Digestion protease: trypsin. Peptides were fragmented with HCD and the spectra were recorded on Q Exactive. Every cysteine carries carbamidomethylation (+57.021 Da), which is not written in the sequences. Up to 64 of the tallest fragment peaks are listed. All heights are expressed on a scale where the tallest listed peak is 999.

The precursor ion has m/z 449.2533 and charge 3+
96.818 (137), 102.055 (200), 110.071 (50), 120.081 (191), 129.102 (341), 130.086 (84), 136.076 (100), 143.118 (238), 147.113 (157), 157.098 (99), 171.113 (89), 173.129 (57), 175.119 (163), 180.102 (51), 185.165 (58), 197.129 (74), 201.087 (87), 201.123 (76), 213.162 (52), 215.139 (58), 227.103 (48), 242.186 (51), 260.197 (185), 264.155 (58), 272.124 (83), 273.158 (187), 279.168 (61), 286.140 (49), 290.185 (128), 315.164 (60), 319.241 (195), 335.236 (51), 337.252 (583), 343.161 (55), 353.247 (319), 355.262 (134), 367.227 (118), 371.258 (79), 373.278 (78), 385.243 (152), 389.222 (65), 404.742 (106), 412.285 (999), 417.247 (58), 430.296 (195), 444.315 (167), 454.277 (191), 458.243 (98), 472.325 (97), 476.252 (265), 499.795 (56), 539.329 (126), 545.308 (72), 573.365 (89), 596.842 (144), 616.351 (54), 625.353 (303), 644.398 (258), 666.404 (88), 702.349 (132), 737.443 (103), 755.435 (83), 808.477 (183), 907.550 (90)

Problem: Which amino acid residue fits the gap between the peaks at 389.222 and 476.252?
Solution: For a gap of 87.030, the match is serine (S), with residue mass 87.032.

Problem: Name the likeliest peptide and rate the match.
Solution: KLM(+15.99)SPEAEAILK
Certainty: 99%

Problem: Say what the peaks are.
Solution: 129.10 = y1-18 | 476.25 = b4 | 644.40 = y6 | 102.06 = imm(E) | 260.20 = y2 | 444.32 = y4 | 147.11 = y1 | 702.35 = b6 | 458.24 = b4-18 | 573.37 = y5 | 130.09 = y1-17 | 755.44 = y7-18 | 373.28 = y3 | 389.22 = b3 | 343.16 = b6-17^2+ | 242.19 = b2

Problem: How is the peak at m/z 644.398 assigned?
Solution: The peak at m/z 644.398 is the ion y6, which here means the last 6 residues (AEAILK), charge 1+.

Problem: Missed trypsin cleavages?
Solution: The enzyme failed to cut after K1, giving a count of 1.

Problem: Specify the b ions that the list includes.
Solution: b2, b3, b4 and b6.

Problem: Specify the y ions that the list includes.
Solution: y1, y2, y3, y4, y5 and y6.